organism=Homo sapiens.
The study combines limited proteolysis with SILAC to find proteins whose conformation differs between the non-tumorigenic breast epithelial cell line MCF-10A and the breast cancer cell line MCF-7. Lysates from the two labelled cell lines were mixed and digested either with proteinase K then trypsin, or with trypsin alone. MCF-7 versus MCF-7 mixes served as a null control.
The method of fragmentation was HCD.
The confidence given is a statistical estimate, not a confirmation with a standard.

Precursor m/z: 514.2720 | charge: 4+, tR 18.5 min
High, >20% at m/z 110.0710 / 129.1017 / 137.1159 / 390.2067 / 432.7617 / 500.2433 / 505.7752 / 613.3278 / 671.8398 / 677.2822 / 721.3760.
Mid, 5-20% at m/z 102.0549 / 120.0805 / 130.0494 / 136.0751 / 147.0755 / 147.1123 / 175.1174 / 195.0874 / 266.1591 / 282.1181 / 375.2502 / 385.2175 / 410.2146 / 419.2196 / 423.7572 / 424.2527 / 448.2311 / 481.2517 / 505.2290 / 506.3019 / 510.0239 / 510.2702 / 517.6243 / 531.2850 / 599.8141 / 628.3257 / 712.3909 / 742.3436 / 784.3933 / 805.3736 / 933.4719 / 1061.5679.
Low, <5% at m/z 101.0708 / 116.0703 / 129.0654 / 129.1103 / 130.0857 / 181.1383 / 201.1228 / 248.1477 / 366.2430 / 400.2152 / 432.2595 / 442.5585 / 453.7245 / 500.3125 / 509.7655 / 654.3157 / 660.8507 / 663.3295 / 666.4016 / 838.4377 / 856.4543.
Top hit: RIDDIVSGHKKKGDDQSR
Probability correct: 0.99
Mods: none; Precursor error: -3.7 ppm; Matched intensity: 58%; Order taken from the database: R1-D3, G13-D14, Q16-S17
Peak annotations: immonium Q = 101.07, immonium H = 110.07, a1 = 129.11, y1 = 175.12, internal GH = 195.09, internal HK = 266.16, internal SGH = 282.12, b3 = 385.22, y3 = 390.21, b7 2+ = 400.22, internal SGHK = 410.21, y11 3+ = 419.22, y12 3+ = 448.23, y13 3+ = 481.25, b4 = 500.24, y4 = 505.23, p-H2O 4+ = 509.77, y9 2+ = 531.29, y10 2+ = 599.81, b5 = 613.33, y11 2+ = 628.33, y12-NH3 2+ = 663.33, y12 2+ = 671.84, y6 = 677.28, b6 = 712.39, y13 2+ = 721.38, y7 = 805.37, b8-H2O = 838.44, b8 = 856.45, y8 = 933.47, y9 = 1061.57